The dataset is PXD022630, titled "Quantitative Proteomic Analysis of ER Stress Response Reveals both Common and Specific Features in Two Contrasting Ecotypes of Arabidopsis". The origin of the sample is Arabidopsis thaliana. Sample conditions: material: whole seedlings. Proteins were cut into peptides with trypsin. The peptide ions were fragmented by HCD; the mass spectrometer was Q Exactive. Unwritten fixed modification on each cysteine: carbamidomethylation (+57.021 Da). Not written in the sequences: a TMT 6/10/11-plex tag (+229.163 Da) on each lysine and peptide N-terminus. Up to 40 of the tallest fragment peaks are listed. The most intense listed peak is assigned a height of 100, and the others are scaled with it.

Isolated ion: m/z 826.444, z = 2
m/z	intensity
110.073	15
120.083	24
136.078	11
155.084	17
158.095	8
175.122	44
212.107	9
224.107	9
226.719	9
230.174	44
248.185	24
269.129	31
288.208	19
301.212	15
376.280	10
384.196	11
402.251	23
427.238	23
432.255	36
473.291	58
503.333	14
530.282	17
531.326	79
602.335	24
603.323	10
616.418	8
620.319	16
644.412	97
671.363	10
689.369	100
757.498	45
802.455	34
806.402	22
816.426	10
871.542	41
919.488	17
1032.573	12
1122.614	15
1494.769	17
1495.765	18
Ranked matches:
  GQDFELLPFGSGR (confidence 90%)
Mods: only the fixed ones | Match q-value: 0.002
Peak annotations:
110.073	15	none
120.083	24	imm F
136.078	11	none
155.084	17	none
158.095	8	y1-NH3
175.122	44	y1
212.107	9	none
224.107	9	none
226.719	9	none
230.174	44	whole tag
248.185	24	none
269.129	31	none
288.208	19	none
301.212	15	none
376.280	10	none
384.196	11	none
402.251	23	none
427.238	23	none
432.255	36	none
473.291	58	none
503.333	14	none
530.282	17	b3
531.326	79	none
602.335	24	none
603.323	10	none
616.418	8	none
620.319	16	y6
644.412	97	none
671.363	10	none
689.369	100	none
757.498	45	none
802.455	34	none
806.402	22	b5
816.426	10	none
871.542	41	none
919.488	17	b6
1032.573	12	b7
1122.614	15	y10
1494.769	17	none
1495.765	18	none